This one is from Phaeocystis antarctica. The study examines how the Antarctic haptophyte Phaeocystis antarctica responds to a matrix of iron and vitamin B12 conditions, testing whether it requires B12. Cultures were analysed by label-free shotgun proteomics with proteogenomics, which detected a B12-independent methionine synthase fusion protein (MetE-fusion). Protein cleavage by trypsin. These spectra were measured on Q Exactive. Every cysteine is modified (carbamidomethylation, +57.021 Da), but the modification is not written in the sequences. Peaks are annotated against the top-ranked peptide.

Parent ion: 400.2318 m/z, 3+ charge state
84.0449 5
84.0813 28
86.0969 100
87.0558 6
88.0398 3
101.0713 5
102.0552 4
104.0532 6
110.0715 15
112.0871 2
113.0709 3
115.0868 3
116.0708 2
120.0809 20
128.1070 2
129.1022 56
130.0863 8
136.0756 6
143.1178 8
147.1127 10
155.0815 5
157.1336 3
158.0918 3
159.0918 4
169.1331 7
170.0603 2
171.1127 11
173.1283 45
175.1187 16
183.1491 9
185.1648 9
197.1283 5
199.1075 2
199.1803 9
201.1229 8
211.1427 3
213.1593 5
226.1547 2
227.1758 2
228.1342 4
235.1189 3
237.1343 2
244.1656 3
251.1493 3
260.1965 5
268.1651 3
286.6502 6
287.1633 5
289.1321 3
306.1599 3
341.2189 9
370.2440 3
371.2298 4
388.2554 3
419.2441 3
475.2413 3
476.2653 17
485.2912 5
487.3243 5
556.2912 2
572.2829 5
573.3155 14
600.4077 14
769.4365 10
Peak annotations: y1 = 175.1187; y2 = 306.1599; y3 = 419.2441; y4 = 476.2653; y5 = 573.3155; y5 2+ = 287.1633; y7 = 769.4365; b2 = 171.1127; y1-NH3 = 158.0918; y2-NH3 = 289.1321; y5-NH3 = 556.2912; a2 = 143.1178; internal-PGI = 268.1651; imm(K-NH3) = 84.0813; imm(L/I) = 86.0969; imm(M) = 104.0532; imm(R-NH3) = 112.0871
Peptide: LGMKPVPGIMR
Posterior probability: 99%
Mods: none
Chemical formula: C53H95N15O12S2
Monoisotopic mass: 1197.6726 Da
Share of listed intensity explained: 41%
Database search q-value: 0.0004
Species: Phaeocystis antarctica
Residues whose order the peaks leave open: L1-G2, M3-K4, P5-V6